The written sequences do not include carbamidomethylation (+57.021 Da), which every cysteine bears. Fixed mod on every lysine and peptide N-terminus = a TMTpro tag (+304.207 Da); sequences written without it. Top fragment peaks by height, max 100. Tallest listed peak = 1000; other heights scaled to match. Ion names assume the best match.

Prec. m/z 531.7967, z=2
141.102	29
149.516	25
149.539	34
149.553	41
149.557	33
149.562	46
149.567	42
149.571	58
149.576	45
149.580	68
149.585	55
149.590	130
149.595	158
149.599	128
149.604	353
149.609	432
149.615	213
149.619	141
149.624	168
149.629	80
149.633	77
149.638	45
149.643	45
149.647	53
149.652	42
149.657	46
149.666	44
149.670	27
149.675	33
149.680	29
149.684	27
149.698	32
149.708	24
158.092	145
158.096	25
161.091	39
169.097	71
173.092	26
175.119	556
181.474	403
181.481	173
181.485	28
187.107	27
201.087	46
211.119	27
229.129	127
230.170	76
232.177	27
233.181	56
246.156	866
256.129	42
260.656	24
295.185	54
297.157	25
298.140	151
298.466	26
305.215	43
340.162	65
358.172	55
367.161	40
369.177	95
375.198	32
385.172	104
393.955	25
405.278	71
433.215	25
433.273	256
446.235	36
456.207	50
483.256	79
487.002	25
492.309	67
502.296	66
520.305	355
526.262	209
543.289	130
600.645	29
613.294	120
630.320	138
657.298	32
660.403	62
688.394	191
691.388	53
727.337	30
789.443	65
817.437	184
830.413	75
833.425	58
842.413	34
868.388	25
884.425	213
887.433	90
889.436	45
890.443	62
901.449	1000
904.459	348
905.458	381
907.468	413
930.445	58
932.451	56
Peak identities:
y1 +R: 175.119
y2 +A: 246.156
y3 +E: 375.198
y4 +A: 446.235
y5 +P: 543.289
y6 +S: 630.320
b1 +Q: 433.273
b2 +S: 520.305
b4 +PA: 688.394
b5 +E: 817.437
y1-17: 158.092
y2-17: 229.129
y3-17: 358.172
y5-17: 526.262
y6-17: 613.294
b2-18: 502.296
a1: 405.278
a2: 492.309
a4: 660.403
a5: 789.443
internal SPA: 256.129
internal PAE: 298.140
internal PAEA: 369.177
internal SPAE: 385.172
intact tag: 305.215
Interpretation: QSPAEAR
Match probability: 99%
Formula: C38[13C]7H76N12[15N]2O15; Theoretical neutral mass: 1061.5790 Da; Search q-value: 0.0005; Species: Mus musculus; Measured neutral mass: 1061.579 Da

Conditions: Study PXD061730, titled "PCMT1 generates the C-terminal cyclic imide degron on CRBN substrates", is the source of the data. The study covers Homo sapiens and Mus musculus. Protein digestion was performed with trypsin. Acquisition details: instrument Orbitrap Eclipse, fragmentation HCD.